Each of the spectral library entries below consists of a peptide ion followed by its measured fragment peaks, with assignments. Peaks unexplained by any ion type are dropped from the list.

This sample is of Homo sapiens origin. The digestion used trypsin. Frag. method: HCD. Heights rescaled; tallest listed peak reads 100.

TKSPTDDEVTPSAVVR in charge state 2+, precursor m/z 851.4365
175.119   72% <y1+>
212.140   20% <b2-H2O+>
230.150   88% <b2+>
317.183   57% <b3+>
628.379   74% <y6+>
693.350   71% <y13++>
729.426   76% <y7+>
736.867   42% <y14++>
828.496   37% <y8+>
842.427   55% <p-H2O++>
957.537   34% <y9+>
1072.565   36% <y10+>
1187.597   28% <y11+>
1288.641   21% <y12+>
1385.694   100% <y13+>
1472.726   61% <y14+>
Estimated confidence: secure, 99%

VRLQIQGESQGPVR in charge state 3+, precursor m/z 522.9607
175.119   23% <y1+>
186.087   5% <internal-QG>
239.149   10% <b2-NH3+>
242.149   5% <internal-LQ>
249.164   8% <b4++>
256.176   6% <b2+>
369.260   6% <b3+>
371.239   15% <y3+>
411.233   6% <y4-NH3+>
428.261   89% <y4+>
469.324   9% <a4+>
470.234   6% <y9-H2O++>
497.319   100% <b4+>
539.293   6% <y5-NH3+>
556.324   31% <y5+>
582.409   35% <a5+>
610.403   51% <b5+>
643.353   59% <y6+>
738.457   33% <b6+>
772.392   6% <y7+>
795.482   9% <b7+>
811.407   9% <y8-H2O+>
812.393   6% <y8-NH3+>
829.414   84% <y8+>
924.531   16% <b8+>
940.444   7% <y9-NH3+>
Estimated confidence: secure, 99%

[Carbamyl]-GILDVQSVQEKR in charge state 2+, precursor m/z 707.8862
101.071   12% <imm Q>
175.119   61% <y1+>
186.123   22% <a2+>
214.118   100% <b2+>
303.214   22% <y2+>
327.203   24% <b3+>
442.230   25% <b4+>
560.313   13% <y4+>
746.416   47% <y6+>
874.474   56% <y7+>
973.538   36% <y8+>
1088.572   41% <y9+>
Estimated confidence: secure, 99%

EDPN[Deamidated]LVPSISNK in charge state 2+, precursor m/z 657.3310
129.102   12% <y1-H2O+>
147.113   9% <y1+>
217.081   8% <a2+>
227.066   12% <b2-H2O+>
245.077   7% <b2+>
280.165   10% <internal-PSI-H2O>
298.176   8% <internal-PSI>
326.171   46% <internal-PN[Deamidated]L>
348.187   17% <y3+>
385.208   7% <internal-PSIS>
397.244   11% <internal-LVPS>
425.239   7% <internal-PN[Deamidated]LV>
439.145   18% <b4-H2O+>
535.298   6% <y10++>
548.304   6% <y5+>
570.241   5% <b5+>
628.330   10% <y6-NH3+>
645.356   100% <y6+>
744.424   17% <y7+>
857.506   8% <y8+>
972.535   15% <y9+>
1069.584   5% <y10+>
Estimated confidence: probable, 95%